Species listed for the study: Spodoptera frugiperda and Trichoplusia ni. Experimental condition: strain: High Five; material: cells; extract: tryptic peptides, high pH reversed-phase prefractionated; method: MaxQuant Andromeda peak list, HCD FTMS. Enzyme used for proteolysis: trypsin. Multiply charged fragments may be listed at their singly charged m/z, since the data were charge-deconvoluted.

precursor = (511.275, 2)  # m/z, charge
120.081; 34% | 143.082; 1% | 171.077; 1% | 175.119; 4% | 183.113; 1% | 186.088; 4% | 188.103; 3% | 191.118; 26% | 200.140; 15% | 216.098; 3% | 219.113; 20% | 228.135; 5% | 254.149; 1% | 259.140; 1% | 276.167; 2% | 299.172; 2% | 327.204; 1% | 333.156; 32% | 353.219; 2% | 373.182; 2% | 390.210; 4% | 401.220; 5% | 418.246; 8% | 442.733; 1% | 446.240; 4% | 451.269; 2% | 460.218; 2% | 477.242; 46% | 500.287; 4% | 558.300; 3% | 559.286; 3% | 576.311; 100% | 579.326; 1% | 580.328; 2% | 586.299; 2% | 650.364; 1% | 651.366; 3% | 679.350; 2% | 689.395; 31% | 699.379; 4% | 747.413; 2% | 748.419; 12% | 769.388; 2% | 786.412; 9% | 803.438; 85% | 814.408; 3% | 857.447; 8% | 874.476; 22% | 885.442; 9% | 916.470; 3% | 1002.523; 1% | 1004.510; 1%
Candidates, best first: {"FANIVSNTR": "confident"}
Modified residues: none | Chemical formula: C44H72N14O14 | Monoisotopic mass: 1020.5352 Da | Matched intensity: 88% | Bonds covered: 8 of 8 | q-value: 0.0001 | Protein match: Splicing factor 3A subunit 3 (LOC113496758, A0A7E5VUE3) | Position in protein: 328-336 | Protein's organism: Trichoplusia ni | Observed mass: 1020.535 Da | Order not shown by the fragments: none
Peak assignments:
120.081,immonium F
175.119,y1
186.088,internal AN
188.103,internal NT-CO
191.118,a2
200.140,internal NI-CO
216.098,internal NT
219.113,b2
228.135,internal NI
259.140,y2-NH3
276.167,y2
299.172,internal ANI
327.204,internal NIV
333.156,b3
373.182,y3-NH3
390.210,y3
418.246,a4
446.240,b4
460.218,y4-NH3
477.242,y4
558.300,y5-H2O
559.286,y5-NH3
576.311,y5
689.395,y6
786.412,y7-NH3
803.438,y7
857.447,y8-NH3
874.476,y8